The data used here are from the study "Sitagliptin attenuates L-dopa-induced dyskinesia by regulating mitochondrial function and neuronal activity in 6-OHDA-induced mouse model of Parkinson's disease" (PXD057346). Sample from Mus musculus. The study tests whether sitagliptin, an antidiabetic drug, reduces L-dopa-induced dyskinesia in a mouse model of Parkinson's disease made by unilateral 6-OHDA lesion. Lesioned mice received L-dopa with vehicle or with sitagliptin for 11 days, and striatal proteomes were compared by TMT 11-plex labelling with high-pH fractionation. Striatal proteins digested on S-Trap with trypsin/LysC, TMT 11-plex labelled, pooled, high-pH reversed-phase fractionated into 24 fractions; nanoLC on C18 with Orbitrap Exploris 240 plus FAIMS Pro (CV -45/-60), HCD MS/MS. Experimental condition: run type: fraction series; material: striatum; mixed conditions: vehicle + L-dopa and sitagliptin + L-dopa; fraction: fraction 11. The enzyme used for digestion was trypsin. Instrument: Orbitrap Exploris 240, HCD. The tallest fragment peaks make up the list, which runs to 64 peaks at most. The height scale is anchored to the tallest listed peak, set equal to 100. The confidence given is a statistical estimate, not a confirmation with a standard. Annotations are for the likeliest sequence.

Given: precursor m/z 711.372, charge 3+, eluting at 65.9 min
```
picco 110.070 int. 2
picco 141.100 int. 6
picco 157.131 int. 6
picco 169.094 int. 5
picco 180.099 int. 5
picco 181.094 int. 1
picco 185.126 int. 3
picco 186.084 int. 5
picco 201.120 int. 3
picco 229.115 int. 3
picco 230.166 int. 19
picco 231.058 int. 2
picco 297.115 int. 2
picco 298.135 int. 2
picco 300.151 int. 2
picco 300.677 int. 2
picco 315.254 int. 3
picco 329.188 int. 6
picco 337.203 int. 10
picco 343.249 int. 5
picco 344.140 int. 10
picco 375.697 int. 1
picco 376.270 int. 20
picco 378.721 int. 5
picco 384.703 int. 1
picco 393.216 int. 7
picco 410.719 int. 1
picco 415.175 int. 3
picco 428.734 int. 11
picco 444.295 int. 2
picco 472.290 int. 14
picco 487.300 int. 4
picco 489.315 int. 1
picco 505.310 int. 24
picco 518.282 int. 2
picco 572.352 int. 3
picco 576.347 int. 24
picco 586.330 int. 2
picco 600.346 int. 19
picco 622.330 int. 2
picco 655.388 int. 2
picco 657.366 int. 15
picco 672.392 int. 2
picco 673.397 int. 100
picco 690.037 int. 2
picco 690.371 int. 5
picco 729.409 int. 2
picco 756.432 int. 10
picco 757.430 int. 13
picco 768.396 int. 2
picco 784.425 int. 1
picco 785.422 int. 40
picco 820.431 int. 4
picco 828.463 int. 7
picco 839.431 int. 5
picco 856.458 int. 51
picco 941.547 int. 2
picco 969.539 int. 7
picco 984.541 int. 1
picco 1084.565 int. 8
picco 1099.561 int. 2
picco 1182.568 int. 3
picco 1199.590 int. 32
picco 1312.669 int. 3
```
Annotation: 376.270 [y1]; 505.310 [y2]; 576.347 [y3]; 673.397 [y4]; 337.203 [y4++]; 820.431 [y5]; 410.719 [y5++]; 343.249 [b1]; 472.290 [b2]; 600.346 [b3]; 657.366 [b4]; 785.422 [b5]; 856.458 [b6]; 969.539 [b7]; 1084.565 [b8]; 1199.590 [b9]; 1312.669 [b10]; 487.300 [y2-H2O]; 655.388 [y4-H2O]; 756.432 [y5-CH4SO]; 378.721 [y5-CH4SO++]; 984.541 [y7-CH4SO]; 1099.561 [y8-CH4SO]; 768.396 [b5-NH3]; 839.431 [b6-NH3]; 1182.568 [b9-NH3]; 315.254 [a1]; 444.295 [a2]; 572.352 [a3]; 757.430 [a5]; 828.463 [a6]; 941.547 [a7]; 690.037 [p-CH4SO+++]; 141.100 [PA-CO internal]; 157.131 [AI-CO internal]; 169.094 [PA internal]; 185.126 [AI internal]; 186.084 [QG internal]; 201.120 [ID-CO internal]; 229.115 [ID internal]; 231.058 [DD internal]; 298.135 [PAQ[Deamidated] internal]; 300.151 [AID internal]; 344.140 [IDD internal]; 415.175 [AIDD internal]; 230.166 [intact tag]; 690.371 [p-CH4SO+++ isotope]
Match: [TMT6plex]-LEQGQAIDDLM[Oxidation]PAQ[Deamidated]K[TMT6plex], probability 99%
Calculated mass: 2131.1237 Da | Explained intensity: 91% | Bond coverage: 14 of 14 | Source protein: Creatine kinase B-type (Ckb, Q04447) | Residues: 367-381 | Taxon: Mus musculus | Observed mass: 2131.094 Da | Order not shown by the fragments: none